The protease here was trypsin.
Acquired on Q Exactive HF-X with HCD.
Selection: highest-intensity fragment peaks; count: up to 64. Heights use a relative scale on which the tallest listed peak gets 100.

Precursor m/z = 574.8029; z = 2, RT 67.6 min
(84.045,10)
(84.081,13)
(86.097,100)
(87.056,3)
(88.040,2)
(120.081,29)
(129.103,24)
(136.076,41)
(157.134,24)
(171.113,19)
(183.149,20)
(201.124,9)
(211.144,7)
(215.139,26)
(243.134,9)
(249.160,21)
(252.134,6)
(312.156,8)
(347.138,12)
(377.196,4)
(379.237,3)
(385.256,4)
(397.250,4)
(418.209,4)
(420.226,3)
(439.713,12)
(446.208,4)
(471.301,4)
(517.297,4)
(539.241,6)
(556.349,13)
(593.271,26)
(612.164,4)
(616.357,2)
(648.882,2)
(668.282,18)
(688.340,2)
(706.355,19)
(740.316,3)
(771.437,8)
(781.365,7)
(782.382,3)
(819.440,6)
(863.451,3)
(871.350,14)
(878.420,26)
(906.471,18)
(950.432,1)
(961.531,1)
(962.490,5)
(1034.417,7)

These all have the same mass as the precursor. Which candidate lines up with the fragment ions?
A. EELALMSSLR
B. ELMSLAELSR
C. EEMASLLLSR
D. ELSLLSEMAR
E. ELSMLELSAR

The answer is ELSLLSEMAR, option D. b and y ions matched: 0 for A, 2 for B, 0 for C, 6 for D and 3 for E.

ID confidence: near certain
Explained peaks:
* 86.097 = immonium L/I
* 593.271 = y5
* 215.139 = a2
* 706.355 = y6
* 906.471 = y8
* 84.045 = immonium E-H2O
* 243.134 = b2
* 312.156 = b3-H2O
* 819.440 = y7
* 377.196 = y3
* 688.340 = y6-H2O